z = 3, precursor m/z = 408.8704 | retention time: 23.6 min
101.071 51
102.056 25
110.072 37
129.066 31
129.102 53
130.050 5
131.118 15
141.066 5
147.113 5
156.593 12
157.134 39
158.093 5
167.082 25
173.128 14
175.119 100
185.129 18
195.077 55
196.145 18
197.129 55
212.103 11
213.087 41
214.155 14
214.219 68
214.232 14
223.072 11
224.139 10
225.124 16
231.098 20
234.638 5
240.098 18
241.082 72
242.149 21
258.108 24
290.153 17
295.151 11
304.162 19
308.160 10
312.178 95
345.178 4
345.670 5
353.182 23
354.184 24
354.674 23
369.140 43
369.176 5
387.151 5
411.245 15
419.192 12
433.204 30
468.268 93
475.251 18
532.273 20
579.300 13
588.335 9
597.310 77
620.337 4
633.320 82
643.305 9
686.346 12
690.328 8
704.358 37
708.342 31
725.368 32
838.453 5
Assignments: y1 +R at 175.12; y2 +H at 312.18; y2++ at 156.59; y3 +V at 411.25; y4 +G at 468.27; y4++ at 234.64; y5 +E at 597.31; y6 +Q at 725.37; y7 +L at 838.45; b3 +EEQ at 387.15; y1-NH3 at 158.09; y2-NH3 at 295.15; y5-H2O at 579.30; y5-H2O++ at 290.15; y6-NH3 at 708.34; y6-H2O++ at 354.18; y6-NH3++ at 354.67; y8-NH3++ at 475.25; b2-H2O at 241.08; b3-H2O at 369.14; a1 at 102.06; a2 at 231.10; int. QL-CO at 214.16; int. EQ-H2O at 240.10; int. QL at 242.15; int. EQ at 258.11; immonium Q at 101.07; immonium H at 110.07
ID: EEQLQEGVHR [0.98]
Mods: none | Monoisotopic mass: 1223.5895 Da | Backbone bonds with an ion: 7 of 9 | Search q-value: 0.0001

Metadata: Enzyme: trypsin. Fragmentation type: HCD.